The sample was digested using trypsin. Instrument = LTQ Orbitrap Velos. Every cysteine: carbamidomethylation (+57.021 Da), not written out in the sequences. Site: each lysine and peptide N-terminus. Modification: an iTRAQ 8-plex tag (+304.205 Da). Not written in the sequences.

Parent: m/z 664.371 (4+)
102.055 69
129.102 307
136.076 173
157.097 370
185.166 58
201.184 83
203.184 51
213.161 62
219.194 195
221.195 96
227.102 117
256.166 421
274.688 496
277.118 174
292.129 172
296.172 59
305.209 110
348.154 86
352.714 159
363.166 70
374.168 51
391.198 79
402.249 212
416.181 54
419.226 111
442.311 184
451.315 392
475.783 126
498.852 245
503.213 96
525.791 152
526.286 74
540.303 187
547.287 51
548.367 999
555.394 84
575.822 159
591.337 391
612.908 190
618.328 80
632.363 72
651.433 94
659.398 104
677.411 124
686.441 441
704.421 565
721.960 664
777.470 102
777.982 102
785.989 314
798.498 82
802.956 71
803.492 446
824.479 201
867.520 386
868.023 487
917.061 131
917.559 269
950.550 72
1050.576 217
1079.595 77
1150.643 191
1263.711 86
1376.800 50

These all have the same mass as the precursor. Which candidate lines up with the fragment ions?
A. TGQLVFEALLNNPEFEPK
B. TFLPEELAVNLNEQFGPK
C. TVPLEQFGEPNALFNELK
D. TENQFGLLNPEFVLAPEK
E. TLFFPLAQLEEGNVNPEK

A, peptide TGQLVFEALLNNPEFEPK.

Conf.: 99%
Ions assigned: imm E at 102.055 | y2(2+) at 274.688 | intact tag at 305.209 | internal FEA at 348.154 | internal PEF at 374.168 | y1 at 451.315 | internal PEFE at 503.213 | y6(2+) at 525.791 | y2 at 548.367 | b3 at 591.337 | y3-H2O at 659.398 | y3 at 677.411 | b4 at 704.421 | b5 at 803.492 | y4 at 824.479 | b6 at 950.550 | y6 at 1050.576 | b7 at 1079.595 | b8 at 1150.643 | b9 at 1263.711 | b10 at 1376.800